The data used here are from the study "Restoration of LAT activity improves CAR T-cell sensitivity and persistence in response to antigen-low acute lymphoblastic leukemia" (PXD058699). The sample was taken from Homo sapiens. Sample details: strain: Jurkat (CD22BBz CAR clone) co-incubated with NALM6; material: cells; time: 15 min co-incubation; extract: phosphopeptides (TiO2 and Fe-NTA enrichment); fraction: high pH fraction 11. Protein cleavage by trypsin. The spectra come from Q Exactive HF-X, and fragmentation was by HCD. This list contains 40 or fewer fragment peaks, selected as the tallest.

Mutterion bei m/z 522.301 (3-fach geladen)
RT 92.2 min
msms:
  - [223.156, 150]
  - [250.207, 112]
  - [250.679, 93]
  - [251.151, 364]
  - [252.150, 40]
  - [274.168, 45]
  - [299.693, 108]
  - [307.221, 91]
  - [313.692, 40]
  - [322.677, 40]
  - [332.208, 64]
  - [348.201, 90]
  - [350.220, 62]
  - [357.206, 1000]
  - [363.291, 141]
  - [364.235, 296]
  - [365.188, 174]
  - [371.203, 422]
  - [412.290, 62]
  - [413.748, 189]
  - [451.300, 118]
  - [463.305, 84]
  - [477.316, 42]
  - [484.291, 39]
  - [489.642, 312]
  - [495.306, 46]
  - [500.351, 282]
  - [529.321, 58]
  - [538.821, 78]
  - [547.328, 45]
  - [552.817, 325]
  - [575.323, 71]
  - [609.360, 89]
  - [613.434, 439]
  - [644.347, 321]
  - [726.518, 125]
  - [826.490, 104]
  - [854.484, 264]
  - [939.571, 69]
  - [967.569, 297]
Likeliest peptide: DSR[+6.0201]PLS[+79.9663]PILHIVK[+4.0251], 0.99
Formula: C61[13C]6H112[2H]4N19O21P | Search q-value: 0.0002 | Protein's organism: Homo sapiens
Matched peaks: 250.207 (y2), 363.291 (y3), 500.351 (y4), 250.679 (y4^2+), 613.434 (y5), 307.221 (y5^2+), 726.518 (y6), 412.290 (y7^2+), 365.188 (b3), 575.323 (b5), 644.347 (b6-H3PO4), 322.677 (b6-H3PO4^2+), 371.203 (b7-H3PO4^2+), 854.484 (b8-H3PO4), 967.569 (b9-H3PO4), 484.291 (b9-H3PO4^2+), 552.817 (b10-H3PO4^2+), 609.360 (b11-H3PO4^2+), 547.328 (a5), 489.642 (parent-H3PO4^3+), 223.156 (internal LH-CO), 251.151 (internal LH), 350.220 (internal HIV), 364.235 (internal ILH), 463.305 (internal LHIV), 477.316 (internal ILHI)